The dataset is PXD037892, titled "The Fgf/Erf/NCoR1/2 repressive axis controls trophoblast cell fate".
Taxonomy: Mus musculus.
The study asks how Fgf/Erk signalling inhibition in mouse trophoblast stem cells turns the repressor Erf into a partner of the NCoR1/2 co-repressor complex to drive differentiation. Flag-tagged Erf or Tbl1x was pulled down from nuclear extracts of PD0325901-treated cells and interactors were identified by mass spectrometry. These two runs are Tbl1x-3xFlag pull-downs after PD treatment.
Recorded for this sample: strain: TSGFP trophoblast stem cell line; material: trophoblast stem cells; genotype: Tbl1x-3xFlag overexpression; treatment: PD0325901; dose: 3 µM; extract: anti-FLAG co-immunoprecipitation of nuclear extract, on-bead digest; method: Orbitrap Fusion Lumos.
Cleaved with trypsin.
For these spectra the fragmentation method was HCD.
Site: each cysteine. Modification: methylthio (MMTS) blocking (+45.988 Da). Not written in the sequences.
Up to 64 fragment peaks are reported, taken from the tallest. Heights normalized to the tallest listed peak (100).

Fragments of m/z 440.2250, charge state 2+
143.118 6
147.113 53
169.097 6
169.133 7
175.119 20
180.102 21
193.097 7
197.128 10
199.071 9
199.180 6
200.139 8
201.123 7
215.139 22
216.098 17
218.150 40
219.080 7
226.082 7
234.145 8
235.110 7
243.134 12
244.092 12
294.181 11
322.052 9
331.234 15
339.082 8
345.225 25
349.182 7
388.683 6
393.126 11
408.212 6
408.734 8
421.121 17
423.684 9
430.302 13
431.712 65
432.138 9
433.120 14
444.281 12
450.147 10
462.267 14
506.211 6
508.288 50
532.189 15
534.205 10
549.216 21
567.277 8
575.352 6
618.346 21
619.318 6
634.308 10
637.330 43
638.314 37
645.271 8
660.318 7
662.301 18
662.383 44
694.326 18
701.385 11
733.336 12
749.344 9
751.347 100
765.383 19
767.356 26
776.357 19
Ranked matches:
1. KGCDVLAK - 99%
Molecular formula: C36H66N10O11S2; Calculated monoisotopic mass: 878.4354 Da; Share of listed intensity explained: 43%; Backbone bonds with an ion: 6 of 7; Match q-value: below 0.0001; Protein match: Probable ATP-dependent RNA helicase DDX23 (Ddx23, D3Z0M9); Position in protein: 674-681; Organism: Mus musculus; Residues whose order the peaks leave open: C3-D4
Fragment annotation: y1 +K 147.113; y2 +A 218.150; y3 +L 331.234; y4 +V 430.302; y6 +CD 694.326; y7 +G 751.347; b4 450.147; b5 +V 549.216; b6 +L 662.301; b7 +A 733.336; y2-H2O 200.139; y2-NH3 201.123; b2-NH3 169.097; b4-H2O 432.138; b4-NH3 433.120; b5-NH3 532.189; b6-NH3 645.271; a6 634.308; prec-NH3^2+ 431.712; internal GCD 322.052; internal GCDV 421.121